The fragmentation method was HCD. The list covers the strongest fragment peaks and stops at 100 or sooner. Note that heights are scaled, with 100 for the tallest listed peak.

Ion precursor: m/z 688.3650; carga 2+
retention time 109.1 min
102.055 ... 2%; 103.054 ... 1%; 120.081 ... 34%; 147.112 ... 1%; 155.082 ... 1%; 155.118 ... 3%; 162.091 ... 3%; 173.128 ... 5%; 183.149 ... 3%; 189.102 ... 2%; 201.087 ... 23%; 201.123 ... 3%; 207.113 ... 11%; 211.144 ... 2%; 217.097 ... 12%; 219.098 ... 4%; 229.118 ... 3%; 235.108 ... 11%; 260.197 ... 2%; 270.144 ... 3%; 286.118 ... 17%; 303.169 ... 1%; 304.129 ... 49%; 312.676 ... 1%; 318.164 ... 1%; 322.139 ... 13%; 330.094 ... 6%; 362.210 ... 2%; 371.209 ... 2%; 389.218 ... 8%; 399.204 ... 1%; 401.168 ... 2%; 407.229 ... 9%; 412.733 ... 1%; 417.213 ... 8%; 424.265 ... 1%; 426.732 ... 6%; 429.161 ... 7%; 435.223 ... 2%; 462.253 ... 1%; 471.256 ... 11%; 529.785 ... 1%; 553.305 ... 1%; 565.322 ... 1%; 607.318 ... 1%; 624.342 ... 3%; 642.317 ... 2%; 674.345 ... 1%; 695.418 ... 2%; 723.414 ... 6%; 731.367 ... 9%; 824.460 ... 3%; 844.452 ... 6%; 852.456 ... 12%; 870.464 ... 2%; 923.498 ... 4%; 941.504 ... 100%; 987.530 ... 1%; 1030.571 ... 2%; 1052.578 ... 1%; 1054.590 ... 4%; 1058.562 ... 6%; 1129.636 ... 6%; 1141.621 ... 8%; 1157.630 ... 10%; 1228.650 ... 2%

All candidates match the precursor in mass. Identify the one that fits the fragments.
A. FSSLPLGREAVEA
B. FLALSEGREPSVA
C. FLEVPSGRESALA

The answer is A, FSSLPLGREAVEA. Matching the b and y ions to the spectrum gives 17 for A, 1 for B and 1 for C.

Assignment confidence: secure
Explained peaks:
y_2	219.098
y_3	318.164
y_6	674.345
y_7	731.367
y_8	844.452
y_9	941.504
y_9(2+)	471.256
y_10	1054.590
y_11	1141.621
y_12	1228.650
b_2	235.108
b_3	322.139
b_4	435.223
b_9	987.530
b_10	1058.562
b_10(2+)	529.785
b_11	1157.630
y_2-18	201.087
y_9-18	923.498
y_9-18(2+)	462.253
b_2-18	217.097
b_3-18	304.129
b_4-18	417.213
a_2	207.113
a_4	407.229
a_10	1030.571
a_11	1129.636
int. SL-28	173.128
int. LP-28	183.149
int. SL	201.123
int. LP	211.144
int. VE	229.118
int. PLGR	424.265
int. PLGRE	553.305
int. PLGREA	624.342
imm. E	102.055
imm. F	120.081